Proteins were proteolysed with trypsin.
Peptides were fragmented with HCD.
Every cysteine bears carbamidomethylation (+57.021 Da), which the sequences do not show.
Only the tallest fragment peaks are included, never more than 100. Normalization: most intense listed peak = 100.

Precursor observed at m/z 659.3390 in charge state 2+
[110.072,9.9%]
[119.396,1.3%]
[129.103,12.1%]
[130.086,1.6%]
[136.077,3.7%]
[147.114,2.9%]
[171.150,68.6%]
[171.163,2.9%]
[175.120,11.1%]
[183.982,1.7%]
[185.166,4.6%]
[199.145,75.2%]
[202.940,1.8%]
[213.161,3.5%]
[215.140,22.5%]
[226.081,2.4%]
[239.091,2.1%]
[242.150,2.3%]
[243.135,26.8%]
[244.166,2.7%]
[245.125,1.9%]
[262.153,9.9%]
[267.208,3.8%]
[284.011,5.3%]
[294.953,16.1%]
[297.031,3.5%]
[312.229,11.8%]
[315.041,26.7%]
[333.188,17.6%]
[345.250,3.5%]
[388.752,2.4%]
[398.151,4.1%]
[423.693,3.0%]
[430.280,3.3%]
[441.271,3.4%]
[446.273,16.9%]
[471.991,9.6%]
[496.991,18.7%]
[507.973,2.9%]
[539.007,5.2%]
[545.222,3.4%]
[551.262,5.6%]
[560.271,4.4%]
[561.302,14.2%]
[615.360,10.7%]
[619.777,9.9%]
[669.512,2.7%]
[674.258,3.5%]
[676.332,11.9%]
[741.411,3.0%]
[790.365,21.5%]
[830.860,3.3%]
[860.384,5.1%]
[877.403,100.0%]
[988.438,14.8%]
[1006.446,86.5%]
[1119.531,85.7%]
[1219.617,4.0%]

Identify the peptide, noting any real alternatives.
VVIQ[Deamidated]SNDDIASR
Probability: 99%
Other candidates: nothing close

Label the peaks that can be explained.
171.150 (a2); 175.120 (y1); 185.166 (internal VI-CO); 199.145 (b2); 213.161 (internal VI); 215.140 (internal IQ[Deamidated]-CO); 243.135 (internal IQ[Deamidated]); 245.125 (y2-NH3); 262.153 (y2); 312.229 (b3); 333.188 (y3); 441.271 (b4); 446.273 (y4); 551.262 (y10-H2O²⁺); 560.271 (y10²⁺); 561.302 (y5); 676.332 (y6); 790.365 (y7); 860.384 (y8-NH3); 877.403 (y8); 988.438 (y9-H2O); 1006.446 (y9); 1119.531 (y10)

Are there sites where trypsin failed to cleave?
None were missed.

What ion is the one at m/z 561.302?
The peak at m/z 561.302 is assigned to y5, which represents the last 5 residues (DIASR), charge 1+.

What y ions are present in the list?
y1, y2, y3, y4, y5, y6, y7, y8, y9 and y10.

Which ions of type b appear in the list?
b2, b3 and b4.